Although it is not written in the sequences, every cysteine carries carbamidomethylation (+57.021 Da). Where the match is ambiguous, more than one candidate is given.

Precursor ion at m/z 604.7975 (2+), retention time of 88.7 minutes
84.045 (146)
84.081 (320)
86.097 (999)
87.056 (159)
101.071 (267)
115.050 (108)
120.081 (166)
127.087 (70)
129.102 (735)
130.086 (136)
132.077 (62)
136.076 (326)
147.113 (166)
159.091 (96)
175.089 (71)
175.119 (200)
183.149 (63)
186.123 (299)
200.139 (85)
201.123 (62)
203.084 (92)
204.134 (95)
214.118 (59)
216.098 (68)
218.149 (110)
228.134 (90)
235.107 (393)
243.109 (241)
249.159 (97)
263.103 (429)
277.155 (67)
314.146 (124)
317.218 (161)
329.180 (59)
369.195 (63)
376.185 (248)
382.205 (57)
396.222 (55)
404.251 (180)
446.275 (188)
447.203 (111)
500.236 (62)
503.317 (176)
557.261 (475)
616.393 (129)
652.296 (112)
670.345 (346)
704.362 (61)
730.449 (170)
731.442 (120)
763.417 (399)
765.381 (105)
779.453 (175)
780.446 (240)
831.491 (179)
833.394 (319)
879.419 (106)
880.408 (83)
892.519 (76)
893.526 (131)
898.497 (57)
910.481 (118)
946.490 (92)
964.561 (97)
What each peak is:
86.10: Imm-L/I
120.08: Imm-F
136.08: Imm-Y
175.12: y1
235.11: a2
263.10: b2
369.20: y3
376.19: b3
500.24: y4
557.26: y5
670.35: y6
833.39: y7
879.42: b8-H2O
946.49: y8
Possible peptides:
- DFLYIGMGHR	very high
Elemental formula: C55H81N15O14S
Monoisotopic mass: 1207.5808 Da
Matched intensity: 37%
Bond coverage: 7 of 9
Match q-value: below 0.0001
Protein: 4-deoxy-L-threo-5-hexosulose-uronate ketol-isomerase (kduI, A0ABM5LXV4)
Position in protein: 100-109
Protein's organism: Bacillus atrophaeus
Order taken from the database: D1-F2, G8-H9
Further peaks fit a co-eluting peptide: ASKDSYLNVTNIVSVAK, 3+, precursor 603.66. Ions: y1 147.11, y2 218.15, y3 317.22, y4 404.25, y5 503.32, b6 652.30, y7 730.45, b7 765.38, y8 831.49

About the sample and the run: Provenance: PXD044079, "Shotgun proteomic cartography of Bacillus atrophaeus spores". Source species: Bacillus atrophaeus ATCC 9372. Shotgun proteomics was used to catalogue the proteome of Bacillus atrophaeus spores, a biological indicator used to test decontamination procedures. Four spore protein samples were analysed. Recorded for this sample: strain: ATCC 9372; material: spores; extract: SDS-PAGE single band, trypsin digest. For digestion, trypsin was used. MS/MS acquired on Q Exactive HF.